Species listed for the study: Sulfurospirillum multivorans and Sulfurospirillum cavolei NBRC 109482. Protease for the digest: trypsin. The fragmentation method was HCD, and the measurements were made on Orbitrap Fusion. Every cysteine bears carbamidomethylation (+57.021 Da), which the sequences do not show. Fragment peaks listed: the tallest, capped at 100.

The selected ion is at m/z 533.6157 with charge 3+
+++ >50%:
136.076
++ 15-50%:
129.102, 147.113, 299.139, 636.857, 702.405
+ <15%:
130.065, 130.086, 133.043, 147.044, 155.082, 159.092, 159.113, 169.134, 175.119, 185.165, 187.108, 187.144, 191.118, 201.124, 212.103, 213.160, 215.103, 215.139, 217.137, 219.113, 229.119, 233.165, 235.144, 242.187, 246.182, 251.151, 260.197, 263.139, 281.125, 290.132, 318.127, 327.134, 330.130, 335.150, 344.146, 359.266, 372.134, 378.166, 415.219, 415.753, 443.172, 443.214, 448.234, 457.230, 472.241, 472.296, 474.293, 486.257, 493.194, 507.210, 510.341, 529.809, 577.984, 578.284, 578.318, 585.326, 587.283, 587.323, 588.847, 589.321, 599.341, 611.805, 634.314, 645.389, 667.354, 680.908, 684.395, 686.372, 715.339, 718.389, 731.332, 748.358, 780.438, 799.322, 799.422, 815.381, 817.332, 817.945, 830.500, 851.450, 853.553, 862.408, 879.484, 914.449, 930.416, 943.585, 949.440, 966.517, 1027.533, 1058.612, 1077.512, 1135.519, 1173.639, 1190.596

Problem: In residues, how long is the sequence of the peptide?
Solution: 13 amino acid residues.

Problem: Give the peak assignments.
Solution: y1 +K (147.113); y2 +V (246.182); y3 +I (359.266); y4 +D (474.293); y5 +D (589.321); y6 +I (702.405); y7 +K (830.500); y7^2 (415.753); y8 +I (943.585); y8^2 (472.296); y9 +D (1058.612); y9^2 (529.809); y10 +D (1173.639); y10^2 (587.323); y11^2 +V (636.857); y12^2 +Y (718.389); b2 +YY (327.134); y1-H2O (129.102); y1-NH3 (130.086); y6-H2O (684.395); y10-H2O^2 (578.318); a2 (299.139); int IV-CO (185.165); int VD-CO (187.108); int DI-CO (201.124); int IV (213.160); int VD (215.103); int DI (229.119); int YV-CO (235.144); int IK (242.187); int YV (263.139); int VDD (330.130); int DDI (344.146); int YVD (378.166); int VDDI (443.214); int IDDI (457.230); int DDIK (472.241); int YVDD (493.194); immonium Y (136.076)

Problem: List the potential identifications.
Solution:
1) YYVDDIKIDDIVK | 99%

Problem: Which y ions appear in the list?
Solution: y1, y2, y3, y4, y5, y6, y7, y8, y9, y10, y11 and y12.

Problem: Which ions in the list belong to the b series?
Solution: b2.

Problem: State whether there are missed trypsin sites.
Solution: Yes, 1: after K7.